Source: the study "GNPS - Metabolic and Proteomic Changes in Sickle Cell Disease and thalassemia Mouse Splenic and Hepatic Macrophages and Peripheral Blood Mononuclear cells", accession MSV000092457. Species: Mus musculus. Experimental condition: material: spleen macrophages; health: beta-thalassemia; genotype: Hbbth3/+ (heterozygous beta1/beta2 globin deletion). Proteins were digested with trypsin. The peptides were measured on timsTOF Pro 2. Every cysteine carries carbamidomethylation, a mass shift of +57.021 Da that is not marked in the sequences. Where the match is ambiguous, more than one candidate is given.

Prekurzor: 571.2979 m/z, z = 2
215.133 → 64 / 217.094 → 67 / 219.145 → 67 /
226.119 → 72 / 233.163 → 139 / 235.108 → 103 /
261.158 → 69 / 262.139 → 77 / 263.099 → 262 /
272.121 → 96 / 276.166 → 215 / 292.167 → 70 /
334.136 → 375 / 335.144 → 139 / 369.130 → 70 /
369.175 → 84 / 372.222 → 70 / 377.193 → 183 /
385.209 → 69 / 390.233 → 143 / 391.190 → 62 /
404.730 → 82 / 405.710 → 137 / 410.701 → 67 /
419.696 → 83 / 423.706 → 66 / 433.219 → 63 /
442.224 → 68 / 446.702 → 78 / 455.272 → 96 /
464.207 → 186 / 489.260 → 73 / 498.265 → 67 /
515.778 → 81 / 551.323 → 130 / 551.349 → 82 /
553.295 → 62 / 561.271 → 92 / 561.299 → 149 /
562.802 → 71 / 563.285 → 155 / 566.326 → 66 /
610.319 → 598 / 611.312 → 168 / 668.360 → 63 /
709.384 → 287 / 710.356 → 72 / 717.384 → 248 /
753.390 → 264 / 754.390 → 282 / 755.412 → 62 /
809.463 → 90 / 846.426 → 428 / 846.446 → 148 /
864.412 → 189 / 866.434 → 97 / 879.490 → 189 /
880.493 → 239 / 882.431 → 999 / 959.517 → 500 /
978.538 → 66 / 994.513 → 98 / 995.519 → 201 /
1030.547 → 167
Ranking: {"FDAVVGYKDK": "99%"}
Modifications: none
Molecular formula: C53H80N12O16
Calculated mass: 1140.5815 Da
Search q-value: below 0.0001
Source protein: Estradiol 17-beta-dehydrogenase 11 (Hsd17b11, Q9EQ06)
Position in protein: 289-298
Measured neutral mass: 1140.581 Da
Residues whose order the peaks leave open: D9-K10
Assigned peaks: 262.139 = y2, 390.233 = y3, 553.295 = y4, 610.319 = y5, 709.384 = y6, 404.730 = y7^2, 879.490 = y8, 994.513 = y9, 263.099 = b2, 334.136 = b3, 372.222 = y3-18, 235.108 = a2, 385.209 = internal DAVV